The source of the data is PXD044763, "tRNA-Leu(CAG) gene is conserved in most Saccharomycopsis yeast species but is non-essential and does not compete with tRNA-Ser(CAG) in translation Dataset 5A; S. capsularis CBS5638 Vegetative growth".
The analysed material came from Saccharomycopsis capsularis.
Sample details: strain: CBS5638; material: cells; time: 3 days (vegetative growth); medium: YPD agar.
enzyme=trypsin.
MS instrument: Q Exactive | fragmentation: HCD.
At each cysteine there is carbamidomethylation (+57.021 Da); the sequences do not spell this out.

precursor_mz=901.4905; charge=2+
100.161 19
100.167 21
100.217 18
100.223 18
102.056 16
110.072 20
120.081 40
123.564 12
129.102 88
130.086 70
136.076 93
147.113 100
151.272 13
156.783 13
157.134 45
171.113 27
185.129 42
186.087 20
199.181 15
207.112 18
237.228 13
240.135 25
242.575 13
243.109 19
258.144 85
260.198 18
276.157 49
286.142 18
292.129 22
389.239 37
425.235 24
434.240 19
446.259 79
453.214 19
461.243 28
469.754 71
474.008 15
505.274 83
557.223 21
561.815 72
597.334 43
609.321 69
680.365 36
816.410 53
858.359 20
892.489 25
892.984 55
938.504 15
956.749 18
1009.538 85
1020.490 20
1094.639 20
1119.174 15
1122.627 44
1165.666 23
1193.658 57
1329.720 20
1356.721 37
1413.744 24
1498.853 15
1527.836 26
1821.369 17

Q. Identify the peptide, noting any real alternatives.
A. RVVNEPTAAALAYGLEK
Estimated probability: 0.99
Could also be: nothing close

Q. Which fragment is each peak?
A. 147.113: y1, 276.157: y2, 389.239: y3, 446.259: y4, 609.321: y5, 680.365: y6, 434.240: b8^2, 938.504: b9, 469.754: b9^2, 1009.538: b10, 505.274: b10^2, 1122.627: b11, 561.815: b11^2, 1193.658: b12, 597.334: b12^2, 1356.721: b13, 1413.744: b14, 129.102: y1-H2O, 130.086: y1-NH3, 258.144: y2-H2O, 425.235: b8-H2O^2, 461.243: b9-NH3^2, 1165.666: a12, 892.489: prec-H2O^2, 892.984: prec-NH3^2, 157.134: internal AL-CO, 171.113: internal GL, 185.129: internal AL, 292.129: internal AYG, 102.056: imm E, 136.076: imm Y

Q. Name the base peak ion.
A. The peak at m/z 147.113 is assigned to y1, which represents the last residue (K), charge 1+.

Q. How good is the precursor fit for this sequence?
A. Error -3.9 ppm vs. calculated m/z 901.4940.